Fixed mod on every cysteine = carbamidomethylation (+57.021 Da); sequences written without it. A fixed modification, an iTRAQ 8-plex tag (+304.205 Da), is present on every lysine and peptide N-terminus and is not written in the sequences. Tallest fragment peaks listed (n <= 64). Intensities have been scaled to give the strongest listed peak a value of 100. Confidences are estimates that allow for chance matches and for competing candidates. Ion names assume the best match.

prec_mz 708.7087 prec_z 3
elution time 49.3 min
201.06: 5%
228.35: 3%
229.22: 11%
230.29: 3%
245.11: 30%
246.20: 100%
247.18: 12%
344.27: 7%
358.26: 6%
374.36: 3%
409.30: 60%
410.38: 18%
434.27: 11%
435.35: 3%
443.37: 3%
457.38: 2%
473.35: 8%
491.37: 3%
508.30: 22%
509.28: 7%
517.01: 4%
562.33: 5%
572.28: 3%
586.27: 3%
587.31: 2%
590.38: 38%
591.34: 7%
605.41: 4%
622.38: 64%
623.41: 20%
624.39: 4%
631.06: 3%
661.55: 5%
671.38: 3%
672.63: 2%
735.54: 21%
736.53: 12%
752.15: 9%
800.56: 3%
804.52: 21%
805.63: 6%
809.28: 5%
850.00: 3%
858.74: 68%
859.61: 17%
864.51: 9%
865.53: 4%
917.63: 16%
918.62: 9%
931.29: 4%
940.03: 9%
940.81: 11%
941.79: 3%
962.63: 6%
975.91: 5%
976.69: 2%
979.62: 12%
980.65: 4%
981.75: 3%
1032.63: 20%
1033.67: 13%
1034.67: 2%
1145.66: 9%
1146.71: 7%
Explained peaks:
y2-17	229.22
y2	246.20
y3	409.30
y3 13C	410.38
b1	434.27
b1 13C	435.35
b2-18	473.35
b2	491.37
y4	508.30
y4 13C	509.28
a3	562.33
b3	590.38
b3 13C	591.34
y5-17	605.41
y5	622.38
y5 13C	623.41
b9^2+	631.06
b4-18	671.38
y6	735.54
y6 13C	736.53
b11^2+	752.15
b5	804.52
b5 13C	805.63
b13^2+	858.74
y7	864.51
y7 13C	865.53
b6	917.63
b6 13C	918.62
b14^2+	940.03
y8	979.62
y8 13C	980.65
b7	1032.63
b7 13C	1033.67
b8	1145.66
b8 13C	1146.71
Call: EGVVDLDLDELNVYAR
How sure: high
Next best: none
Modified residues: only the fixed ones; Formula: C86[13C]7H150N23[15N]O32; Monoisotopic mass: 2123.1053 Da; Precursor error: -0.5 ppm; Backbone bonds with an ion: 13 of 15; Source protein: Nucleotidyltransferase MB21D2 (Mb21d2, D4ACS3); Location: 95-110; Measured neutral mass: 2123.104 Da

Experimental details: Material from Rattus rattus was analysed. Sample conditions: material: INS-1E insulinoma cells; strain: INS-1E. Digestion enzyme: trypsin. Which instrument and fragmentation? LTQ Orbitrap Velos and CID. MS2 resolution: low (0.5 m/z tolerance).